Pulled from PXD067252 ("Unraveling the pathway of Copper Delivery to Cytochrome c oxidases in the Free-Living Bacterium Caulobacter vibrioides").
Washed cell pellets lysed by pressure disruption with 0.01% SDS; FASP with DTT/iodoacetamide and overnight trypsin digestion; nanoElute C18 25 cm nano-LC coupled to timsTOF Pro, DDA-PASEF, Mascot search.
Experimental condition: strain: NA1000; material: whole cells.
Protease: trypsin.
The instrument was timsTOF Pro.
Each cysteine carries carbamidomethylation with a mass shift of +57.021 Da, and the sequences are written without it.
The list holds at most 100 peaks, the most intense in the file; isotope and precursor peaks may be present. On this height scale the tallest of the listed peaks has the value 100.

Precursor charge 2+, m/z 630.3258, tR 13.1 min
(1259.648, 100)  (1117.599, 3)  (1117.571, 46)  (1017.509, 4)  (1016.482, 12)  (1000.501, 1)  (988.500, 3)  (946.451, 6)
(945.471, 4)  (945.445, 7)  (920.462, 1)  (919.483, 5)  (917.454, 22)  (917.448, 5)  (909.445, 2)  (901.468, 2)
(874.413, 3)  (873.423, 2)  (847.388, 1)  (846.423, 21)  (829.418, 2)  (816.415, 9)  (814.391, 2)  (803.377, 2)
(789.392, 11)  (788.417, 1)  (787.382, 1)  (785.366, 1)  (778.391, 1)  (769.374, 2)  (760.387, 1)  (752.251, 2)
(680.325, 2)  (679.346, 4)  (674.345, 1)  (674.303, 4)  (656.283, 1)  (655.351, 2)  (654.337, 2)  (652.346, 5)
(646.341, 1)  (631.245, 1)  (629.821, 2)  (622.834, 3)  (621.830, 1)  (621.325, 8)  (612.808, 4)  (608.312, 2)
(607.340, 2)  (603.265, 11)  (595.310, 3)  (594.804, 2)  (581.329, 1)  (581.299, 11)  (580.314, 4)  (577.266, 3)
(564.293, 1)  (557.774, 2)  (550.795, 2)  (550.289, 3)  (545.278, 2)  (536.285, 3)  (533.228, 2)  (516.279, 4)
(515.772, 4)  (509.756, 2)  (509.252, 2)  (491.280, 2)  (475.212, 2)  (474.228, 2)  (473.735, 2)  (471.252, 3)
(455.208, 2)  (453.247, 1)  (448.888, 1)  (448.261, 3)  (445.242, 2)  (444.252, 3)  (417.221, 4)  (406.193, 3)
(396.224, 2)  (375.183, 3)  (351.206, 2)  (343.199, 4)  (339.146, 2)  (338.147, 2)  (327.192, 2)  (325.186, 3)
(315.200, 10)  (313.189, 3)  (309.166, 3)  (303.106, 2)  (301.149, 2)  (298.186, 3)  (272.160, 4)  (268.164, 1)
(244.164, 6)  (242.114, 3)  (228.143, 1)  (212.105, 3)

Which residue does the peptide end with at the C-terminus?
K, lysine.

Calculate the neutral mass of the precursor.
1258.637 Da [(m/z − 1.00728) × 2].

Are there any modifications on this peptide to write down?
No, nothing to report.

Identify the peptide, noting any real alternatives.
{"AASLAGHAHEAPK": 0.99}

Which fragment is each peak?
244.164 y2 | 315.200 y3 | 581.299 y5 | 652.346 y6 | 789.392 y7 | 846.423 y8 | 917.454 y9 | 515.772 y10++ | 1117.571 y11 | 594.804 y12++ | 343.199 b4 | 471.252 b6 | 608.312 b7 | 679.346 b8 | 816.415 b9 | 945.445 b10 | 1016.482 b11 | 550.289 y11-H2O++ | 212.105 b3-H2O | 325.186 b4-H2O | 396.224 b5-H2O | 453.247 b6-H2O | 580.314 a7 | 621.325 prec-H2O++ | 1259.648 prec | 272.160 int. ASL | 516.279 y10++ M+1 | 550.795 y11-H2O++ M+1 | 595.310 y12++ M+1 | 621.830 prec-H2O++ M+1 | 946.451 b10 M+1